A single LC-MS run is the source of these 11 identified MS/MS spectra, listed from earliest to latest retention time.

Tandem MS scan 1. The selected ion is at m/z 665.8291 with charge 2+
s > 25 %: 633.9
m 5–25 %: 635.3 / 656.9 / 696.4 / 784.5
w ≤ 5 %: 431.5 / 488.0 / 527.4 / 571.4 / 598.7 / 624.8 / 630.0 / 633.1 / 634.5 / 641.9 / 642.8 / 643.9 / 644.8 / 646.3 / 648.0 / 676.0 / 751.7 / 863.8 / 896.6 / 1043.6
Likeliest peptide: [+229.1629]-STYDAEM[+15.9949]LR (prob. 0.90)
Modified residues: a TMT 6/10/11-plex tag on the N-terminus and oxidation on M7; Molecular formula: C53[13C]4H92N13[15N]O20S; From protein: Phosphatidylinositol 4-phosphate 3-kinase C2 domain-containing subunit beta (PIK3C2B, O00750); Residues whose order the peaks leave open: S1-D4, A5-E6, L8-R9
Identified fragments: 635.3 (y5); 696.4 (b4); 896.6 (b6 +AE); 1043.6 (b7 +M[+15.9949]); 656.9 (parent-H2O++)

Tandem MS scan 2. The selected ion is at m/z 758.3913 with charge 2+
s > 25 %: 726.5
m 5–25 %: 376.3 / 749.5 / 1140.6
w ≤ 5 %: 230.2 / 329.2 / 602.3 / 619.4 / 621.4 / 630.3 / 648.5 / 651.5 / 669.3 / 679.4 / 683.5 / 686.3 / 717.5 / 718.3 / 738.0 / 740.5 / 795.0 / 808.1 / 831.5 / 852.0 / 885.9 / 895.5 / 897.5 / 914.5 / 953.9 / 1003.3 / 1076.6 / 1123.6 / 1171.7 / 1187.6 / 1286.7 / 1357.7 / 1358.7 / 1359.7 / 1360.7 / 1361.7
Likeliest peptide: [+229.1629]-VYEM[+15.9949]EQDK[+229.1629] (prob. 0.90)
Modified residues: a TMT 6/10/11-plex tag on the N-terminus, oxidation on M4 and a TMT 6/10/11-plex tag on K8; Molecular formula: C60[13C]8H108N12[15N]2O22S; From protein: A-kinase anchor protein 9 (AKAP9, Q99996); Residues whose order the peaks leave open: Y2-E3, M4-E5, Q6-D7
Identified fragments: 376.3 (y1 +K[+229.1629]); 619.4 (y3 +QD); 1187.6 (y7); 621.4 (b3 +[+229.1629]-VYE); 897.5 (b5 +M[+15.9949]E); 1140.6 (b7 +QD); 749.5 (parent-H2O++)

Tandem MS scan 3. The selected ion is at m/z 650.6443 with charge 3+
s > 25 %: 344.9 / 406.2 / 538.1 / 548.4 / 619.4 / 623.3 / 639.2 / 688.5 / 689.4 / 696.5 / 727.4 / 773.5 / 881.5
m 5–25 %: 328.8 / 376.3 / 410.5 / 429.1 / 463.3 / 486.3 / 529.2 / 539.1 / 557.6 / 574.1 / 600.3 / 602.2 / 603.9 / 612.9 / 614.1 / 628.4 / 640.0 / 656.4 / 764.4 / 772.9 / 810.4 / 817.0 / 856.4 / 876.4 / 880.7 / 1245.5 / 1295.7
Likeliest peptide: [+42.0106]-M[+15.9949]ESPASSQPASMPQSK[+229.1629] (prob. 0.99)
Modified residues: acetylation on the N-terminus, oxidation on M1 and a TMT 6/10/11-plex tag on K16; Molecular formula: C77[13C]4H133N20[15N]O30S2; From protein: Dual specificity mitogen-activated protein kinase kinase 3 (MAP2K3, P46734); Residues whose order the peaks leave open: M1-S3, P4-A5, P9-S11, P13-Q14
Identified fragments: 376.3 (y1 +K[+229.1629]); 463.3 (y2 +S); 688.5 (y4 +PQ); 344.9 (y4++); 410.5 (y5++ +M); 538.1 (y8++ +PAS); 602.2 (y9++ +Q); 772.9 (y13++); 406.2 (b3 +[+42.0106]-M[+15.9949]ES); 574.1 (b5 +PA); 876.4 (b8 +SSQ)

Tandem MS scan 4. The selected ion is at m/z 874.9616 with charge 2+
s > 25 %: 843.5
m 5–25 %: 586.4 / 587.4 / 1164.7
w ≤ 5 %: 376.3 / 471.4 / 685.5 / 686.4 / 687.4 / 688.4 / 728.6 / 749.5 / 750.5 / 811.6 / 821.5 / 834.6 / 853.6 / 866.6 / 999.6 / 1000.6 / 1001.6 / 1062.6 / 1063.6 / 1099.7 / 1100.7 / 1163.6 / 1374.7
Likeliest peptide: [+229.1629]-LQDTPSEPM[+15.9949]EK[+229.1629] (prob. 0.90)
Modified residues: a TMT 6/10/11-plex tag on the N-terminus, oxidation on M9 and a TMT 6/10/11-plex tag on K11; Molecular formula: C69[13C]8H127N15[15N]2O26S; From protein: Probable RNA-binding protein 19 (RBM19, Q9Y4C8); Residues whose order the peaks leave open: L1-Q2, P5-E7, P8-E10
Identified fragments: 376.3 (y1 +K[+229.1629]); 749.5 (y4 +PM[+15.9949]E); 1163.6 (y8); 471.4 (b2 +[+229.1629]-LQ); 586.4 (b3 +D); 687.4 (b4 +T); 1000.6 (b7 +PSE); 843.5 (a6)

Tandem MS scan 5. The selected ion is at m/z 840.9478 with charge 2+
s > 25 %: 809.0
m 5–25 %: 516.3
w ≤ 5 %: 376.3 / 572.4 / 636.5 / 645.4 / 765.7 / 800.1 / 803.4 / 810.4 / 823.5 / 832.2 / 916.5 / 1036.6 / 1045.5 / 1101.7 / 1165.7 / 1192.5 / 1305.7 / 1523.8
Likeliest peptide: [+229.1629]-GNDESAIEM[+15.9949]IK[+229.1629] (prob. 0.90)
Modified residues: a TMT 6/10/11-plex tag on the N-terminus, oxidation on M9 and a TMT 6/10/11-plex tag on K11; Molecular formula: C65[13C]8H123N15[15N]2O25S; From protein: WD repeat-containing protein 11 (WDR11, Q9BZH6); Residues whose order the peaks leave open: G1-D3, S5-A6
Identified fragments: 376.3 (y1 +K[+229.1629]); 636.5 (y3 +M[+15.9949]I); 1165.7 (y8); 516.3 (b3 +[+229.1629]-GND); 645.4 (b4 +E); 803.4 (b6 +SA); 916.5 (b7 +I); 1045.5 (b8 +E); 1192.5 (b9 +M[+15.9949]); 1305.7 (b10 +I); 832.2 (parent-H2O++)

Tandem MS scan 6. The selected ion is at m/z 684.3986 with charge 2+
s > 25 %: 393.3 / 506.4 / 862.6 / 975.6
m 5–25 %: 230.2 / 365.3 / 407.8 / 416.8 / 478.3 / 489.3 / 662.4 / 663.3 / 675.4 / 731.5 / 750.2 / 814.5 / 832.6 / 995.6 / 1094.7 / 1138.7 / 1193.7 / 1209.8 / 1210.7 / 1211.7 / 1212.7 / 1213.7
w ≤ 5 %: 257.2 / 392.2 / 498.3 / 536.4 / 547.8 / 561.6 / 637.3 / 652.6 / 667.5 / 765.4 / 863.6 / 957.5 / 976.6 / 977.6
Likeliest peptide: [+229.1629]-YLPQTYVVR (prob. 0.99)
Modified residues: a TMT 6/10/11-plex tag on the N-terminus; Molecular formula: C62[13C]4H103N14[15N]O16; From protein: Integral membrane protein 2A (ITM2A, O43736); Residues whose order the peaks leave open: none
Identified fragments: 536.4 (y4); 637.3 (y5 +T); 765.4 (y6 +Q); 862.6 (y7 +P); 975.6 (y8 +L); 393.3 (b1 +[+229.1629]-Y); 506.4 (b2 +L); 731.5 (b4 +PQ); 832.6 (b5 +T); 995.6 (b6 +Y); 1094.7 (b7 +V); 1193.7 (b8 +V); 257.2 (y2-NH3); 957.5 (y8-H2O); 814.5 (b5-H2O); 365.3 (a1); 478.3 (a2); 675.4 (parent-H2O++); 863.6 (y7 M+1); 976.6 (y8 M+1)

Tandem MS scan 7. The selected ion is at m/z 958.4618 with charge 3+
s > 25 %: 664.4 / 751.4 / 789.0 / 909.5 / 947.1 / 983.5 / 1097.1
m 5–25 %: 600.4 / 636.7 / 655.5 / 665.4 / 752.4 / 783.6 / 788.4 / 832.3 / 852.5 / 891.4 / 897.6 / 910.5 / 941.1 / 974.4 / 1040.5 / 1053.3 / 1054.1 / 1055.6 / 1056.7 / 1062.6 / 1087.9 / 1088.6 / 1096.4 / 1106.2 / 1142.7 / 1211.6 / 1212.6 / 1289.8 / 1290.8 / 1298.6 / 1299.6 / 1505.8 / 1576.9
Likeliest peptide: [+229.1629]-AAGLLGANSASFSQASGNMGTSPSSM[+15.9949]AR (prob. 0.90)
Modified residues: a TMT 6/10/11-plex tag on the N-terminus and oxidation on M26; Molecular formula: C114[13C]4H194N35[15N]O43S2; From protein: Decreased expression in renal and prostate cancer protein (DERPC, P0CG12); Residues whose order the peaks leave open: A1-L5, G6-A7, S9-A10, S13-A15, G17-N18, P23-R28
Identified fragments: 664.4 (y6); 751.4 (y7 +S); 852.5 (y8 +T); 909.5 (y9 +G); 1040.5 (y10 +M); 1211.6 (y12 +GN); 1298.6 (y13 +S); 655.5 (b5); 783.6 (b7 +GA); 897.6 (b8 +N); 1055.6 (b10 +SA); 1142.7 (b11 +S); 1289.8 (b12 +F); 788.4 (b15++ +SQA); 832.3 (b16++ +S); 983.5 (b19++ +GNM); 891.4 (y9-H2O); 1053.3 (b21-H2O++); 1096.4 (b22-H2O++); 665.4 (y6 M+1); 752.4 (y7 M+1); 910.5 (y9 M+1); 1056.7 (b10 M+1); 1290.8 (b12 M+1); 1299.6 (y13 M+1)

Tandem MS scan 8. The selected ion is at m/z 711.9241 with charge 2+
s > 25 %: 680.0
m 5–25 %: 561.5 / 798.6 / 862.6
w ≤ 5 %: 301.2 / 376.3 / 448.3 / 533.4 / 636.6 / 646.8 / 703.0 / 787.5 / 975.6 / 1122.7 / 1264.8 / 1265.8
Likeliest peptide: [+229.1629]-AFIPEM[+15.9949]LK[+229.1629] (prob. 0.99)
Modified residues: a TMT 6/10/11-plex tag on the N-terminus, oxidation on M6 and a TMT 6/10/11-plex tag on K8; Molecular formula: C61[13C]8H113N11[15N]2O16S; From protein: Nuclear respiratory factor 1 (NRF1, Q16656); Residues whose order the peaks leave open: P4-E5, M6-L7
Identified fragments: 376.3 (y1 +K[+229.1629]); 862.6 (y5); 975.6 (y6 +I); 1122.7 (y7 +F); 448.3 (b2 +[+229.1629]-AF); 561.5 (b3 +I); 787.5 (b5 +PE); 533.4 (a3); 703.0 (parent-H2O++)

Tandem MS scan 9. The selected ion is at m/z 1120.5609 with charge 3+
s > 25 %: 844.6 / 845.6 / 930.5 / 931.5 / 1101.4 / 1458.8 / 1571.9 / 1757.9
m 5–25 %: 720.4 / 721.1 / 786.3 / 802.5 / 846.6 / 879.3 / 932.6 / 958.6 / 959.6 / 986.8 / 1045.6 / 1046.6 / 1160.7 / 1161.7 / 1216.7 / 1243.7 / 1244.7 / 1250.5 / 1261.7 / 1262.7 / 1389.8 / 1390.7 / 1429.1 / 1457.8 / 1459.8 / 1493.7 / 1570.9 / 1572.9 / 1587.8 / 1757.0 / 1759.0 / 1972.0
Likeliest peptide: [+229.1629]-TPESSAQPSETILWDVQTDSNPNQEK[+229.1629] (prob. 0.90)
Modified residues: a TMT 6/10/11-plex tag on the N-terminus and a TMT 6/10/11-plex tag on K26; Molecular formula: C138[13C]8H229N35[15N]2O53; From protein: Zinc finger protein 654 (ZNF654, Q8IZM8); Residues whose order the peaks leave open: T1-Q7, P8-E10, T11-I12, D15-V16, P22-K26
Identified fragments: 844.6 (y5); 958.6 (y6 +N); 1045.6 (y7 +S); 1160.7 (y8 +D); 1261.7 (y9 +T); 1389.8 (y10 +Q); 930.5 (b7); 1243.7 (b10 +PSE); 1457.8 (b12 +TI); 1570.9 (b13 +L); 786.3 (b13++); 1757.0 (b14 +W); 879.3 (b14++); 1244.7 (y9-NH3); 802.5 (b6 or y12++); 845.6 (y5 M+1); 931.5 (b7 M+1); 959.6 (y6 M+1); 1161.7 (y8 M+1)

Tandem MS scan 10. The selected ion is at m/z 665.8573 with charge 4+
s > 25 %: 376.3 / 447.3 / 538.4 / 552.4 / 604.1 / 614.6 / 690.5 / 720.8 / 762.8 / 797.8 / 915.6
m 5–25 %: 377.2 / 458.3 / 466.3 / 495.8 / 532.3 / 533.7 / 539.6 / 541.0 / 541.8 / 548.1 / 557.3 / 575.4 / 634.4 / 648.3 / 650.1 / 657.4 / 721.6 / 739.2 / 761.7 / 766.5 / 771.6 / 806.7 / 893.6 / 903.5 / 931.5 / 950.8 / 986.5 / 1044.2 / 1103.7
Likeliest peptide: [+229.1629]-HQVMINQFVLTAGC[+57.0215]AADQAK[+229.1629] (prob. 0.99)
Modified residues: a TMT 6/10/11-plex tag on the N-terminus, carbamidomethylation on C14 and a TMT 6/10/11-plex tag on K20; Molecular formula: C110[13C]8H192N30[15N]2O33S2; From protein: UBA-like domain-containing protein 1 (UBALD1, Q8TB05); Residues whose order the peaks leave open: H1-Q7, V9-L10, T11-A12, G13-A15
Identified fragments: 376.3 (y1 +K[+229.1629]); 447.3 (y2 +A); 575.4 (y3 +Q); 690.5 (y4 +D); 761.7 (y5 +A); 541.0 (b7++); 614.6 (b8++ +F); 720.8 (b10++ +VL); 806.7 (b12++ +TA); 950.8 (b15++ +GC[+57.0215]A); 986.5 (b16++ +A); 557.3 (y3-H2O); 377.2 (y1 M+1)

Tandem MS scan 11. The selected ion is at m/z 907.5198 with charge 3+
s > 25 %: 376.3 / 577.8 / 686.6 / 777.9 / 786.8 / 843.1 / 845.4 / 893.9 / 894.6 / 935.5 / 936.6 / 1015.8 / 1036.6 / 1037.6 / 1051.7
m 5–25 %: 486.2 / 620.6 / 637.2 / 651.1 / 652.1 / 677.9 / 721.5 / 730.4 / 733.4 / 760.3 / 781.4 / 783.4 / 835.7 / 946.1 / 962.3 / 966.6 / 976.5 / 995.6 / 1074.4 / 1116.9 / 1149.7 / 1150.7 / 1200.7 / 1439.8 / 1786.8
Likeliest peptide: [+229.1629]-IQASGILQLFASLLTPQSSC[+57.0215]K[+229.1629] (prob. 0.90)
Modified residues: a TMT 6/10/11-plex tag on the N-terminus, carbamidomethylation on C20 and a TMT 6/10/11-plex tag on K21; Molecular formula: C116[13C]8H208N28[15N]2O35S; From protein: Rap1 GTPase-GDP dissociation stimulator 1 (RAP1GDS1, P52306); Residues whose order the peaks leave open: I1-F10, A11-S12, P16-C20
Identified fragments: 376.3 (y1 +K[+229.1629]); 935.5 (y6); 1036.6 (y7 +T); 1149.7 (y8 +L); 651.1 (b10++); 730.4 (b12++ +AS); 786.8 (b13++ +L); 843.1 (b14++ +L); 893.9 (b15++ +T); 1116.9 (y19-H2O++); 781.4 (b6-H2O); 777.9 (b13-H2O++); 686.6 (b11++ or b5); 936.6 (y6 M+1); 1037.6 (y7 M+1)

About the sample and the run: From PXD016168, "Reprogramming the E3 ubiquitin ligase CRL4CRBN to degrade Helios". Taxon: Homo sapiens. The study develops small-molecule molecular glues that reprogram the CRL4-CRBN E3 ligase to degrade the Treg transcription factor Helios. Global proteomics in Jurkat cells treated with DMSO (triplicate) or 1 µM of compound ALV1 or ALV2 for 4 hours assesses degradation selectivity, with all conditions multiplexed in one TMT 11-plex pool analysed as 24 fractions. Urea lysis, reduction/alkylation, methanol/chloroform precipitation, LysC/trypsin digestion, TMT 11-plex labelling, high-pH reversed-phase fractionation into 24 pooled fractions; nanoLC 190 min gradient on Orbitrap Fusion Lumos. The sample: run type: fraction series; strain: Jurkat; material: cells; health: T-cell acute lymphoblastic leukemia cell line; time: 4 hours; tmt channels: vehicle (DMSO) x3, ALV1 1 µM, ALV2 1 µM; fraction: 24. Digestion enzyme: trypsin. Run on Orbitrap Fusion Lumos, fragmented with CID. Low-resolution MS/MS; allow 0.5 m/z on fragment masses.